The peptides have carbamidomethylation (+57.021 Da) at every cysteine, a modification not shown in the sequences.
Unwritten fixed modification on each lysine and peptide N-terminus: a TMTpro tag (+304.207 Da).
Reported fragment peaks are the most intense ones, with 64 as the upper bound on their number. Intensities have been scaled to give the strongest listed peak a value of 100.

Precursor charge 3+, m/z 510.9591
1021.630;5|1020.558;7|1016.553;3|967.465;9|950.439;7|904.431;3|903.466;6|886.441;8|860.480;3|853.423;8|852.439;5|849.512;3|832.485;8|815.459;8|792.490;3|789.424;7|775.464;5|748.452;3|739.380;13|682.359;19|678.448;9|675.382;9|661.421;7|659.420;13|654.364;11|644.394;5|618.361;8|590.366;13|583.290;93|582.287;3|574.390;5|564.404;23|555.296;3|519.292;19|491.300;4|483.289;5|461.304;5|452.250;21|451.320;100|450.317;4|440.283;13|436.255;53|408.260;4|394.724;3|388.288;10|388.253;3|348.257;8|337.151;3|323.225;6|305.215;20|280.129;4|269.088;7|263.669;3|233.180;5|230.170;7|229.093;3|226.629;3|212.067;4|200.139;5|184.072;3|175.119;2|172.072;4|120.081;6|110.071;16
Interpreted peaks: y1+ +K = 451.320; y2+ +L = 564.404; y3+ +N = 678.448; y4+ +N = 792.490; y5+ +G = 849.512; b1+ +M[Oxidation] = 452.250; b2+ +M = 583.290; b3+ +V = 682.359; b4+ +G = 739.380; b5+ +N = 853.423; b6+ +N = 967.465; y3-NH3+ = 661.421; y4-NH3+ = 775.464; y5-NH3+ = 832.485; b2-CH4SO+ = 519.292; b3-CH4SO+ = 618.361; b4-CH4SO+ = 675.382; b5-CH4SO+ = 789.424; b6-CH4SO+ = 903.466; b6-NH3+ = 950.439; b7-CH4SO+ = 1016.553; a2+ = 555.296; a3+ = 654.364; GN internal = 172.072; NN internal = 229.093; cleaved tag = 305.215
Proposed sequence: M[Oxidation]MVGNNLK
Confidence: 60%
Alternative assignments: MM[Oxidation]VGNNLK, 40%
Observed mass: 1529.855 Da

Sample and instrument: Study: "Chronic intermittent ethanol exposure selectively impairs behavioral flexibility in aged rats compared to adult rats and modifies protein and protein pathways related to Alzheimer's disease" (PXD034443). Material from Rattus norvegicus was analysed. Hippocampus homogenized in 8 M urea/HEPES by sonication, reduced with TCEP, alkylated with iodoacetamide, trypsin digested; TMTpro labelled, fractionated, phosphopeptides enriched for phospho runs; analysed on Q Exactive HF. Recorded for this sample: material: hippocampus; time: aged (70 weeks old at start); tmt mix: ethanol gavage and water gavage rats; fraction: 5. Protein digestion was performed with trypsin. Which instrument? Q Exactive HF.